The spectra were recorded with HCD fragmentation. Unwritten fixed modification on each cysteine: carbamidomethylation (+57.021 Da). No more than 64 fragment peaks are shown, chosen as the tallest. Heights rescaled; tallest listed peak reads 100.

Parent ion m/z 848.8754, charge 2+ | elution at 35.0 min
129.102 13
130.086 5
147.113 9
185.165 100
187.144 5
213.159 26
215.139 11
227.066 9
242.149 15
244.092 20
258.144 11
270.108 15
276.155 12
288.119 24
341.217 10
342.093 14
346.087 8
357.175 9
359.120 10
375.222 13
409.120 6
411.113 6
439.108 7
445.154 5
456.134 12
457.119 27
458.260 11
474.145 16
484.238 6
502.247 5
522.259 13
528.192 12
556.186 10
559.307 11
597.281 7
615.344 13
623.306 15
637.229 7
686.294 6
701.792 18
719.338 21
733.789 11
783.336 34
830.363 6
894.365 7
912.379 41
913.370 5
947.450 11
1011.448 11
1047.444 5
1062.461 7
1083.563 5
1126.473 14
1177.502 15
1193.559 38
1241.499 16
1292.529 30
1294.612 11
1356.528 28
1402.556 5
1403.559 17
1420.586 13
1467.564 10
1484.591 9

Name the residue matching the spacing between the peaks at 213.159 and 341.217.
The match is glutamine (Q): gap 128.058, residue mass 128.059.

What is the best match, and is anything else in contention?
VIQDDDVECTM[+15.9949]VEK - near certain, 99%

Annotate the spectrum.
129.102 -> y1-H2O; 130.086 -> y1-NH3; 147.113 -> y1; 185.165 -> a2; 213.159 -> b2; 242.149 -> internal-IQ; 244.092 -> internal-QD; 258.144 -> y2-H2O; 276.155 -> y2; 341.217 -> b3; 346.087 -> internal-DDD; 357.175 -> internal-IQD; 359.120 -> internal-QDD; 375.222 -> y3; 409.120 -> internal-CTM[+15.9949]; 445.154 -> internal-DDDV; 458.260 -> y4-CH4SO; 474.145 -> internal-QDDD; 522.259 -> y4; 559.307 -> y5-CH4SO; 623.306 -> y5; 686.294 -> b6; 719.338 -> y6-CH4SO; 733.789 -> y12-H2O²⁺; 783.336 -> y6; 894.365 -> y7-H2O; 912.379 -> y7; 947.450 -> y8-CH4SO; 1011.448 -> y8; 1126.473 -> y9; 1177.502 -> y10-CH4SO; 1241.499 -> y10; 1292.529 -> y11-CH4SO; 1356.528 -> y11; 1420.586 -> y12-CH4SO; 1467.564 -> y12-NH3; 1484.591 -> y12

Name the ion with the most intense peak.
m/z 185.165 is due to a2, that is, the first 2 residues (VI), charge 1+, minus CO.

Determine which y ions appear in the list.
y1, y2, y3, y4, y5, y6, y7, y8, y9, y10, y11 and y12.

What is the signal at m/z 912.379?
Ion: y7. m/z: 912.379. Corresponds to the last 7 residues (ECTMVEK), charge 1+.

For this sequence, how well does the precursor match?
The theoretical value, m/z 848.8739, yields a relative error of +1.8 ppm.